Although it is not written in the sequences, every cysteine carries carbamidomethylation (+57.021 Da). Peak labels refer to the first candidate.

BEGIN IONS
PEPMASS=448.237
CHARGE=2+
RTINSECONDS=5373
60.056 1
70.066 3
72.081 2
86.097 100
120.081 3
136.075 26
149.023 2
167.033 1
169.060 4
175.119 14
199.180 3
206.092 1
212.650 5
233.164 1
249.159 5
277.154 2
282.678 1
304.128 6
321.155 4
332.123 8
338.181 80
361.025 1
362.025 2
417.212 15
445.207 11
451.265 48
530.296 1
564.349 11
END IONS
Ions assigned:
* 175.119 = y1
* 338.181 = y2
* 451.265 = y3
* 564.349 = y4
* 282.678 = y4(2+)
* 169.060 = b2
* 332.123 = b3
* 445.207 = b4
* 321.155 = y2-17
* 304.128 = a3
* 417.212 = a4
* 249.159 = YL-28 internal
* 277.154 = YL internal
* 86.097 = immonium L/I
* 136.075 = immonium Y
Likeliest peptide: [Gln->pyro-Glu]-QGYLIYR
Confidence: confident, 99%
Chemical formula: C43H62N10O11
Matched intensity: 92%
Bond coverage: 5 of 6
Species: Cryptococcus neoformans
Measured neutral mass: 894.459 Da

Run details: Sample organism: Cryptococcus neoformans VNI. Digestion of the proteins employed trypsin. Measured on Q Exactive HF.